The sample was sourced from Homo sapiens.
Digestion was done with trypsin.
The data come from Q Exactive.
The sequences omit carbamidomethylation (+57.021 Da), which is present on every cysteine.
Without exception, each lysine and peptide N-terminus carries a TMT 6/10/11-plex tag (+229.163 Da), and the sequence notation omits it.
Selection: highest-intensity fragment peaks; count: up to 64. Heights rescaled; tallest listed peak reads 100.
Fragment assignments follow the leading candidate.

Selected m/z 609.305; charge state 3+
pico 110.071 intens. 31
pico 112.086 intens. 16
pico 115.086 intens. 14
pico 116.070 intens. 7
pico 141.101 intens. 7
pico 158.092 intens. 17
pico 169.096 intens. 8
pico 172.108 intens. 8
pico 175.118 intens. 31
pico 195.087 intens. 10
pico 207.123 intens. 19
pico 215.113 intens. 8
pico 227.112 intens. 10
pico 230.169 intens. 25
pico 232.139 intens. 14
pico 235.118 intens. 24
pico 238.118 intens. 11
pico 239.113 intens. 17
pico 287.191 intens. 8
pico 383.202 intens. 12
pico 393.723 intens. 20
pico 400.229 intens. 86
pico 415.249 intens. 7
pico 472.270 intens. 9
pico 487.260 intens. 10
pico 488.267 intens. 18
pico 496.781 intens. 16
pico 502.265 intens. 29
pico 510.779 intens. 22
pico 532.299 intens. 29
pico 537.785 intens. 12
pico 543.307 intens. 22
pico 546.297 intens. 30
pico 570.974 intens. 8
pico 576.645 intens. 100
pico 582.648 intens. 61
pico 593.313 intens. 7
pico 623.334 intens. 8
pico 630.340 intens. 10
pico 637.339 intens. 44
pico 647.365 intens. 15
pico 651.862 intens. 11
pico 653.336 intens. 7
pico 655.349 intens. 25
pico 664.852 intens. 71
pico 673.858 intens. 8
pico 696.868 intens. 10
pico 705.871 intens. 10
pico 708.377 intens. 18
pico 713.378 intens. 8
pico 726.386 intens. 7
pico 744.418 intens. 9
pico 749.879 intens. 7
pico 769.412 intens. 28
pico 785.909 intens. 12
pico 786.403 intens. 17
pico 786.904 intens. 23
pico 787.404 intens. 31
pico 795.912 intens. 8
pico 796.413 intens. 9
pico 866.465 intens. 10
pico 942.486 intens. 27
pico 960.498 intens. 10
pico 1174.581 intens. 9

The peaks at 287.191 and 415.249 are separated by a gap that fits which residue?
The two peaks differ by 128.058; this matches glutamine (Q), residue mass 128.059.

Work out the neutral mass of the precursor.
1824.893 Da = 3 × (m/z − 1.00728).

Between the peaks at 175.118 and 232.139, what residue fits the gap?
Spacing 57.021 -> glycine (G), residue mass 57.021.

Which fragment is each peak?
110.07 Imm-H, 112.09 Imm-R-NH3, 141.10 int(AP-CO), 158.09 y1-NH3, 169.10 int(AP), 175.12 y1, 207.12 int(PH-CO), 215.11 y2-NH3, 230.17 intact tag, 232.14 y2, 235.12 int(PH), 287.19 b1, 383.20 y4-NH3, 393.72 b6^2, 400.23 y4, 415.25 b2, 472.27 b3, 502.27 b8-NH3^2, 510.78 b8^2, 537.79 b9-NH3^2, 543.31 b4, 546.30 b9^2, 576.65 parent-H3PO4^3, 593.31 y12-H3PO4^2, 623.33 b11^2, 630.34 b5, 637.34 y7-H3PO4, 664.85 b12-H3PO4^2, 708.38 y8-H3PO4, 713.38 b13-H3PO4^2, 769.41 b6-NH3, 866.47 b7-NH3, 942.49 y10-H3PO4

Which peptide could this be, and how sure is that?
#1 GQGASRPHAPGT[Phospho]PAGR: firm, 99%

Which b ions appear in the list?
b1, b2, b3, b4, b5, b6, b8, b9 and b11.

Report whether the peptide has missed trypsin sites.
No, none.